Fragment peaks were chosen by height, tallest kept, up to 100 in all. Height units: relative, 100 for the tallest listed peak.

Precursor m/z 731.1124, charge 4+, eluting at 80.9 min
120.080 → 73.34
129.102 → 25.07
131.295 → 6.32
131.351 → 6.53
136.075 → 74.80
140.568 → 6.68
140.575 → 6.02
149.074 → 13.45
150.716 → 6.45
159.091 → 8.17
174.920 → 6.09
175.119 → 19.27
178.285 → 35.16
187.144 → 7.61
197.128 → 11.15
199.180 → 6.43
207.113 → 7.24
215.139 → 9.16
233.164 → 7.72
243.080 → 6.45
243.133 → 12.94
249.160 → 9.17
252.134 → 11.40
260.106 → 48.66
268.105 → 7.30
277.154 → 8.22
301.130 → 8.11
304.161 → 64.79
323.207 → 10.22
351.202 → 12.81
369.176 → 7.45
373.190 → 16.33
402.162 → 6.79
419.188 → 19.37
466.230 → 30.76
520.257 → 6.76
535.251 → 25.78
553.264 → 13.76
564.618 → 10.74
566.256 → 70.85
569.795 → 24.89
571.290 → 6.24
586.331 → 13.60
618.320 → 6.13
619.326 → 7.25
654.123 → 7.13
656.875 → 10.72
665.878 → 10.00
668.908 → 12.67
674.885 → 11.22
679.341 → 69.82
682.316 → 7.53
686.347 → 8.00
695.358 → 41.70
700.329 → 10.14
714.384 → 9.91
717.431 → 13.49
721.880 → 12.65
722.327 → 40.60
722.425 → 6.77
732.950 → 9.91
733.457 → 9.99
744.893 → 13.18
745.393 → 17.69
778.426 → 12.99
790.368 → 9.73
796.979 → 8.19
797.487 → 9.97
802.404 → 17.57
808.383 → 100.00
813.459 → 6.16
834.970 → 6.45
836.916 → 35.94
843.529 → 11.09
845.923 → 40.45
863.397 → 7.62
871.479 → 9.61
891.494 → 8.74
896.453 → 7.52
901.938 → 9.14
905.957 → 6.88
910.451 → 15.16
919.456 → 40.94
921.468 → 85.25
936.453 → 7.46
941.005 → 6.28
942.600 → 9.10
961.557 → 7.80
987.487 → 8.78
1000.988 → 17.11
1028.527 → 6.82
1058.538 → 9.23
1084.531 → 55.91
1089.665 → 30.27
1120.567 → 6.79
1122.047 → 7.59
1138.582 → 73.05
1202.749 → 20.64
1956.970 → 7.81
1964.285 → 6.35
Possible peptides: {"WNKVIHC[+57.0215]TVPPGVDSFYLEIFDER": "99%"}
Modified residues: carbamidomethylation on C7
Molecular formula: C135H197N33O38S
Precursor mass error: -0.4 ppm
Matched intensity: 63%
Bonds covered: 16 of 23
Organism: Homo sapiens
Observed mass: 2920.420 Da
Residues whose order the peaks leave open: W1-N2, K3-T8, P11-G12
Peak annotations:
y1	175.119
y2	304.161
y3	419.188
y4	566.256
y5	679.341
y6	808.383
y7	921.468
y8	1084.531
b2	301.130
b8 2+	520.257
b9	1138.582
b9 2+	569.795
b10 2+	618.320
b12 2+	695.358
b13 2+	744.893
b14 2+	802.404
b15 2+	845.923
b16 2+	919.456
b17 2+	1000.988
b19 2+	1122.047
y3-NH3	402.162
y6-H2O	790.368
b9-H2O	1120.567
b12-H2O 2+	686.347
b15-H2O 2+	836.916
b16-H2O 2+	910.451
int(VP)	197.128
int(LE-CO)	215.139
int(LE)	243.133
int(YL-CO)	249.160
int(PPG)	252.134
int(YL)	277.154
int(VPPG)	351.202
int(PGVD)	369.176
int(PPGVD)	466.230
int(FYLE)	553.264
imm(F)	120.080
imm(Y)	136.075
imm(W)	159.091
b13 2+ isotope	745.393

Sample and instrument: Derived from Homo sapiens. Conditions of this sample: strain: U2OS; material: cells; genotype: overexpression of TMEM55B-GFP; extract: GFP immunoprecipitation, gel bands. Proteins were subjected to digestion with trypsin. Instrument = Orbitrap Fusion Lumos; fragmentation = HCD.